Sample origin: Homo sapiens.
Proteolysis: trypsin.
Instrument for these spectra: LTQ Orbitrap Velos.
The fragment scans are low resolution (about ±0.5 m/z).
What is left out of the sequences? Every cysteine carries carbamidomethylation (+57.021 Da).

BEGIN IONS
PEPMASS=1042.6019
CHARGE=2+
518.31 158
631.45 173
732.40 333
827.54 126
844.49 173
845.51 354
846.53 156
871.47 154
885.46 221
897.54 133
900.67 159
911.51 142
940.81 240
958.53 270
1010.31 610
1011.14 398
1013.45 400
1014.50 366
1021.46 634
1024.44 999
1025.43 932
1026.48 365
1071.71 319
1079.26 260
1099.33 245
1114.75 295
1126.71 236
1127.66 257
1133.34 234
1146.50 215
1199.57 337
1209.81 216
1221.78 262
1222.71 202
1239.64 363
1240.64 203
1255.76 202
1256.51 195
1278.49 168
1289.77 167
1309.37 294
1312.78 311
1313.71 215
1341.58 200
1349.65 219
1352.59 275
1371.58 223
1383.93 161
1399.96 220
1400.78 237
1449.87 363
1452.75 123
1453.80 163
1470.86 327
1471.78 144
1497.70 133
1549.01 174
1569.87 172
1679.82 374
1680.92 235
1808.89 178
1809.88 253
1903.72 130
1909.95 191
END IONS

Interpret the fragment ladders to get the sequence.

The precursor's neutral mass is 2083.189 Da, given m/z 1042.6019 and charge 2+.

With water plus a proton (19.018) as the starting point, the y ladder from the C-terminus reads:
y? 518.31: +499.29 = a gap that this step does not resolve
y? 631.45: +113.14 = L/I
y? 732.40: +100.95 = T
y? 845.51: +113.11 = L/I
y? 958.53: +113.02 = L/I
y? 1071.71: +113.18 = L/I
y? 1199.57: +127.86 = K/Q
y? 1312.78: +113.21 = L/I
y? 1383.93: +71.15 = A
y? 1470.86: +86.93 = S
y? 1569.87: +99.01 = V
Interval from the last y ion to the full peptide (MH+): 514.33 = a gap that this step does not resolve

b series, read from the N-terminus, beginning at a proton (1.007):
b? 885.46: +884.45 = a gap that this step does not resolve
b? 1013.45: +127.99 = K/Q
b? 1126.71: +113.26 = L/I
b? 1239.64: +112.93 = L/I
b? 1352.59: +112.95 = L/I
b? 1453.80: +101.21 = T
b? 1679.82: +226.02 = a gap consistent with E + P, or L/I + L/I
b? 1808.89: +129.07 = E
b? 1909.95: +101.06 = T
Delta mass, final b ion to full peptide (MH+ minus water): 156.24 = R

Between the cleavages of b 1679.82 and y 518.31, by the precursor mass: 112.93 = L/I

Putting the steps together: [514.33 Da]VSAL(K/Q)LLLTLLETR. This is not a full sequence. L is written for L/I.

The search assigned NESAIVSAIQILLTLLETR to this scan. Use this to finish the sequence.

Gap 514.33 -> NESAI (514.239)
Its calculated mass is 2083.189 Da, and the precursor gives 2083.189.

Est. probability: 0.99
Ion assignments:
518.31 → y4
631.45 → y5
732.40 → y6
827.54 → y7-H2O
845.51 → y7
846.53 → y7+i
885.46 → b9
958.53 → y8
1013.45 → b10
1071.71 → y9
1126.71 → b11
1199.57 → y10
1239.64 → b12
1240.64 → b12+i
1312.78 → y11
1313.71 → y11+i
1352.59 → b13
1383.93 → y12
1453.80 → b14
1470.86 → y13
1471.78 → y13+i
1569.87 → y14
1679.82 → b16
1680.92 → b16+i
1808.89 → b17
1909.95 → b18